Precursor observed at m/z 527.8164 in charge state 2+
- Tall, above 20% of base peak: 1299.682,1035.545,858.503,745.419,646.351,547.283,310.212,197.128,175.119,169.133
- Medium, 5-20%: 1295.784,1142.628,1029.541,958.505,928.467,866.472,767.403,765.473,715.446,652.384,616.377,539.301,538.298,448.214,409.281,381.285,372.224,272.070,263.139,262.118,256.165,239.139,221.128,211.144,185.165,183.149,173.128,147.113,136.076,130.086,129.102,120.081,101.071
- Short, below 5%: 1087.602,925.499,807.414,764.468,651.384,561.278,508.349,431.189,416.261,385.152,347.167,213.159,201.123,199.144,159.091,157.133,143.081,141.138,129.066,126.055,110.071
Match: [Delta:H(2)C(2)]-VALVVVTGDR, 0.85
Modified residues: an acetaldehyde adduct on the N-terminus
Precursor error: +0.0 ppm
Bonds covered: 7 of 9
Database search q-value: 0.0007
Measured neutral mass: 1053.618 Da
Peaks accounted for:
175.119  y1
347.167  y3
448.214  y4
547.283  y5
646.351  y6
745.419  y7
858.503  y8
197.128  b2
310.212  b3
409.281  b4
508.349  b5
431.189  y4-NH3
169.133  a2
381.285  a4
173.128  internal VT-CO
185.165  internal LV-CO
199.144  internal VV
201.123  internal VT
213.159  internal LV

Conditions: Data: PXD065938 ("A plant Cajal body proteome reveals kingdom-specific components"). The sample under study is from Nicotiana benthamiana. Recorded for this sample: material: leaf nuclear fractions and isolated Cajal bodies; extract: fluorescence-activated sorted nuclei and particles, crosslink reversed; method: label-free, Orbitrap Exploris 480, top20 HCD; pooled peak list. enzyme=trypsin. The peak lists were processed by MaxQuant, which moves fragments of known charge to their 1+ m/z.